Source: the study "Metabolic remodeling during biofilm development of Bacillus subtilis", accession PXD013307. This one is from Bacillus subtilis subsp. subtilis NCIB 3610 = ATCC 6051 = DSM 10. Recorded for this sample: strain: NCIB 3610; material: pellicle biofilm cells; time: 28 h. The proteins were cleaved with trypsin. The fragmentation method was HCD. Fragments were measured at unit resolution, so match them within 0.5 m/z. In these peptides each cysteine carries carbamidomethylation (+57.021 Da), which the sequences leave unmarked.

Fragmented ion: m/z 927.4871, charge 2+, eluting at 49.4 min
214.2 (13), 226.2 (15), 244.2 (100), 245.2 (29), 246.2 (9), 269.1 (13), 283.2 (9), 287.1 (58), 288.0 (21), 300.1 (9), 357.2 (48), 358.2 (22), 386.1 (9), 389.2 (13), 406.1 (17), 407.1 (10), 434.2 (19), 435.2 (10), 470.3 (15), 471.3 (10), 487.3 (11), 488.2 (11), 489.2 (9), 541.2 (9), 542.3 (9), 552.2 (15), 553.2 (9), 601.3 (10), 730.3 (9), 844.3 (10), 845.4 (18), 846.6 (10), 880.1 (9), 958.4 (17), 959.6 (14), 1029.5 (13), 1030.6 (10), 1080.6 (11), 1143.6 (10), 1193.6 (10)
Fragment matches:
y4: 487.3
b2: 214.2
b4: 386.1
y4-17: 470.3
Putative peptide: NVGDLYLYDNTVQIVK 0.90
Mods: none | Chemical formula: C84H132N20O27 | Calculated mass: 1852.9571 Da | Precursor mass error: +1.4 ppm | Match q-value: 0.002 | Protein: Trifunctional nucleotide phosphoesterase protein YfkN (yfkN, O34313) | Position in protein: 451-466 | Observed mass: 1852.960 Da | Order not shown by the fragments: N1-V2, G3-D4, L5-V12, Q13-K16